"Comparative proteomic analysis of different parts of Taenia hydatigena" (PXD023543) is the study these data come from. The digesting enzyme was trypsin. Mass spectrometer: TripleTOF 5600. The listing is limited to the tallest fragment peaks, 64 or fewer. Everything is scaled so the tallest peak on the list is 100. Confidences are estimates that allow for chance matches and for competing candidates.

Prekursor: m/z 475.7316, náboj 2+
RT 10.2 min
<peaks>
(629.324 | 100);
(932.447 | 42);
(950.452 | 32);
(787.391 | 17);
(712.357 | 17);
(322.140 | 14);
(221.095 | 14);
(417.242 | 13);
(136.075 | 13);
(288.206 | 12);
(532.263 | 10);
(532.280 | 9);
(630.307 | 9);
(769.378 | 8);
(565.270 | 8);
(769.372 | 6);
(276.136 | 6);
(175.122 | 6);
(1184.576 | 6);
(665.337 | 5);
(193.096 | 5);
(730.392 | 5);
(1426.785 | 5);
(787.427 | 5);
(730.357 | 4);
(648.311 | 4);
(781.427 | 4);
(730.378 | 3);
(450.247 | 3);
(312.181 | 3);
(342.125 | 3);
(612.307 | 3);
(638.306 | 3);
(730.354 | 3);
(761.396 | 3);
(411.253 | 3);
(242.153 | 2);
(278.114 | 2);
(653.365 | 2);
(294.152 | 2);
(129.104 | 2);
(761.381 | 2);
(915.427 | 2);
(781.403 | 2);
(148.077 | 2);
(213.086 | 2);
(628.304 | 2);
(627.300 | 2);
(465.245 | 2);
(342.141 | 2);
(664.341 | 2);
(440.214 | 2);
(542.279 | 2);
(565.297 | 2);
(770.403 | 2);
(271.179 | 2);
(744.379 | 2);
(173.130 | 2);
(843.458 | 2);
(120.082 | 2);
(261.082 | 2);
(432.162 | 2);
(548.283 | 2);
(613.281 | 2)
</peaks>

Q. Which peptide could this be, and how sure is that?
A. {"YGTPDELR": "99%"}

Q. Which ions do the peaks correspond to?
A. 136.075 -> immonium Y; 175.122 -> y1; 193.096 -> a2; 213.086 -> PD internal; 221.095 -> b2; 271.179 -> y2-NH3; 288.206 -> y2; 294.152 -> a3; 322.140 -> b3; 417.242 -> y3; 532.280 -> y4; 612.307 -> y5-NH3; 629.324 -> y5; 712.357 -> y6-H2O; 730.378 -> y6; 769.378 -> y7-H2O; 787.391 -> y7